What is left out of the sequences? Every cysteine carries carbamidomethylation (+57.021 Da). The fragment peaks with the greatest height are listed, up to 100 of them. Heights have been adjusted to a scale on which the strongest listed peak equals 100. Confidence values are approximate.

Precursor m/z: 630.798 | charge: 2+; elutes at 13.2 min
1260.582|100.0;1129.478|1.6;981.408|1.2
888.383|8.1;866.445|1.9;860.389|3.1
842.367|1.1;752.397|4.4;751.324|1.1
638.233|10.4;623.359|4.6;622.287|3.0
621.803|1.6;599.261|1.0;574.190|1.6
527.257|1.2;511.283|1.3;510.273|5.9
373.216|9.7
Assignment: [Gln->pyro-Glu]-QPADNELHPTR (99%)
Modified residues: cyclisation to pyroglutamate on the N-terminus
Chemical formula: C53H81N17O19
Calculated monoisotopic mass: 1259.5895 Da
Cleavages seen: 5 of 10
Taxon: Periconia digitata
Precursor neutral mass: 1259.581 Da
Order not fixed by the main ion series: Q1-D4, P9-R11
Identified fragments: 373.216 is y3, 510.273 is y4, 621.803 is p-H2O++, 622.287 is p-NH3++, 623.359 is y5, 638.233 is b6, 751.324 is b7, 752.397 is y6, 860.389 is a8, 866.445 is y7, 888.383 is b8, 1260.582 is p

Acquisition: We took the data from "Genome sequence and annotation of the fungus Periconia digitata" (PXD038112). The sample material stems from Periconia digitata. Sample conditions: strain: Y3 (CNCM I-4278); material: mycelium. Proteins were proteolysed with trypsin. The instrument used was timsTOF Pro.